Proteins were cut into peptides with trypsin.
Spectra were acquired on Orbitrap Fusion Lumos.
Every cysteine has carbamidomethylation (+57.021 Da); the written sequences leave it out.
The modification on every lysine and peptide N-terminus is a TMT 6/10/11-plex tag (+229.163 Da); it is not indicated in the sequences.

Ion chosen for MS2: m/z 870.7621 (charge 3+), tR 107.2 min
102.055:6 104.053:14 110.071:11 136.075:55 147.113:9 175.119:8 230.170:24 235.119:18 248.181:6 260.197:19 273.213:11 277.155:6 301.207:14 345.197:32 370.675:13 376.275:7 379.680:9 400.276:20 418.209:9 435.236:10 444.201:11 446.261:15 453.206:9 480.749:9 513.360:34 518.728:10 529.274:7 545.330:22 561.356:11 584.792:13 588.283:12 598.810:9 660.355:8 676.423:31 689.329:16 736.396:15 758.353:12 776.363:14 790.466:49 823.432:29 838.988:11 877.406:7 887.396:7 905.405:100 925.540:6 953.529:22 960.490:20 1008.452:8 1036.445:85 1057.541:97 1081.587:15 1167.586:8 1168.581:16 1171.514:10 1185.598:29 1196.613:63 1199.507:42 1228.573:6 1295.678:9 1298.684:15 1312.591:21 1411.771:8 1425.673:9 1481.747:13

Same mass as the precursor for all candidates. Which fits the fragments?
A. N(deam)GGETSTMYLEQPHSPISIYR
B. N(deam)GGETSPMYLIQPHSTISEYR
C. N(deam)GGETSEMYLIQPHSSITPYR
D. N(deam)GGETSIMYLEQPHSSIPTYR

Choice C, N(deam)GGETSEMYLIQPHSSITPYR. The b and y ions that match come to 8 for A, 5 for B, 20 for C and 13 for D.

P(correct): 99%
Assignments: {"immonium E": 102.055, "immonium M": 104.053, "immonium H": 110.071, "immonium Y": 136.075, "y1": 175.119, "cleaved tag": 230.170, "internal PH": 235.119, "internal YL": 277.155, "b1": 345.197, "y3-NH3": 418.209, "y3": 435.236, "y8++": 480.749, "y9++": 529.274, "y10-NH3++": 584.792, "b4": 588.283, "b5": 689.329, "y6": 736.396, "b6-H2O": 758.353, "b6": 776.363, "y7": 823.432, "a7": 877.406, "b7-H2O": 887.396, "b7": 905.405, "y8": 960.490, "a8": 1008.452, "b8": 1036.445, "y9": 1057.541, "y10-H2O": 1167.586, "y10-NH3": 1168.581, "a9": 1171.514, "y10": 1185.598, "b9": 1199.507, "y11": 1298.684, "b10": 1312.591, "y12": 1411.771, "b11": 1425.673}